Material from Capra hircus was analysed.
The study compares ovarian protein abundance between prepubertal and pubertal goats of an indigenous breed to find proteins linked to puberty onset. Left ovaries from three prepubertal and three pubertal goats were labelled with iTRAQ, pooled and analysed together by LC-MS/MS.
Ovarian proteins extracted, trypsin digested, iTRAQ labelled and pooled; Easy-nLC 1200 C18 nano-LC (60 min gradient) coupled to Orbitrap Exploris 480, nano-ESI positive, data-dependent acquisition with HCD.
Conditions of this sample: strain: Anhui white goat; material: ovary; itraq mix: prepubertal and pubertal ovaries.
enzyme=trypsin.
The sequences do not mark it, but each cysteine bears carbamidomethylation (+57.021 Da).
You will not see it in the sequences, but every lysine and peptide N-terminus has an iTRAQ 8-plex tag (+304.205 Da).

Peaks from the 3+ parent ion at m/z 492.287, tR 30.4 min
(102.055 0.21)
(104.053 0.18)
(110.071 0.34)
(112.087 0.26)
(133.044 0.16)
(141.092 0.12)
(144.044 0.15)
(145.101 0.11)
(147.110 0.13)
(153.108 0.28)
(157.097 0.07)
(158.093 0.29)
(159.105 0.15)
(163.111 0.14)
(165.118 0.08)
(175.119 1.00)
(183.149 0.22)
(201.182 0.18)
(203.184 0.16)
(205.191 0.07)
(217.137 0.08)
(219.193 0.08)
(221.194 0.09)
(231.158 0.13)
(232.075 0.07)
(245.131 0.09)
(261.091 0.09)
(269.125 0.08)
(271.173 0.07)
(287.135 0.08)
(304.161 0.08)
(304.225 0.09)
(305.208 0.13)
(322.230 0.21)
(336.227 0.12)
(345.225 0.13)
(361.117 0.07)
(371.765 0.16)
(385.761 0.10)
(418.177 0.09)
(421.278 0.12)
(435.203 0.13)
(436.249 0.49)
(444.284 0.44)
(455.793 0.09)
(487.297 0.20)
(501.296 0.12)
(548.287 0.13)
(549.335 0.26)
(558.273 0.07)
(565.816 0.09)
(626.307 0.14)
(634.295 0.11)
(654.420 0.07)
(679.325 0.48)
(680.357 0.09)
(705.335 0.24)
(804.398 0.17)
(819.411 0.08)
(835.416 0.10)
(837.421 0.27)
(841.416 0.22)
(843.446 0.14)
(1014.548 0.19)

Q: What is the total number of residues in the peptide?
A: A total of 10 residues.

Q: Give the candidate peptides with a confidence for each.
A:
- RPIVACELGR, 99%

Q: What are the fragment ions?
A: y1 (175.119), y1-NH3 (158.093), immonium R-NH3 (112.087), y6 (705.335), immonium E (102.055), y9 (1014.548), y7 (804.398), immonium C(cam) (133.044), b1^2 (231.158), y3 (345.225), b6^2 (501.296), b3^2 (336.227), b5^2 (421.278), y5 (634.295), b4^2 (385.761), b7^2 (565.816), b3-NH3 (654.420), int. ACE (361.117), b2-NH3^2 (271.173)

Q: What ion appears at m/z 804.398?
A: That's y7 at m/z 804.398, in other words the last 7 residues (VACELGR), charge 1+.

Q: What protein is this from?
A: Replication termination factor 2 (RTF2, A0A452EX80), residues 46 to 55.

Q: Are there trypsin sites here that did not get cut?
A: None present.

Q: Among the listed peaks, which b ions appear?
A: b1, b3, b4, b5, b6 and b7.